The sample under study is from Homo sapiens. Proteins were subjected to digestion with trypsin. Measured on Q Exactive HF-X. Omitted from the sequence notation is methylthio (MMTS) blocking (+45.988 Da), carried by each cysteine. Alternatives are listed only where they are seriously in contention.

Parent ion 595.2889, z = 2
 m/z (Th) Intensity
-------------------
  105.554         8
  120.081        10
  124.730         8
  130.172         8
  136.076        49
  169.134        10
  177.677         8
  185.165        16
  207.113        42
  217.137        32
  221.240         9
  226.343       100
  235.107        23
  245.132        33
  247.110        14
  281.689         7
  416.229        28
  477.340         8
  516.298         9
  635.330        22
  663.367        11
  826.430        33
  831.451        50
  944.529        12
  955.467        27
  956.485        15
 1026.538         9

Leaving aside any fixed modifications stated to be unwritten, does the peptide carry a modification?
Negative.

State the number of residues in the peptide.
Number of residues: 9.

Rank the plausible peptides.
#1 YAEYFLRPM, very high

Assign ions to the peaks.
120.081 [Imm-F]; 136.076 [Imm-Y]; 207.113 [a2+]; 235.107 [b2+]; 247.110 [y2+]; 516.298 [y4+]; 663.367 [y5+]; 826.430 [y6+]; 955.467 [y7+]

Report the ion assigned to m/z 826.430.
At m/z 826.430 the ion is y6+, which denotes the last 6 residues (YFLRPM), charge 1+.

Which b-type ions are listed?
b2.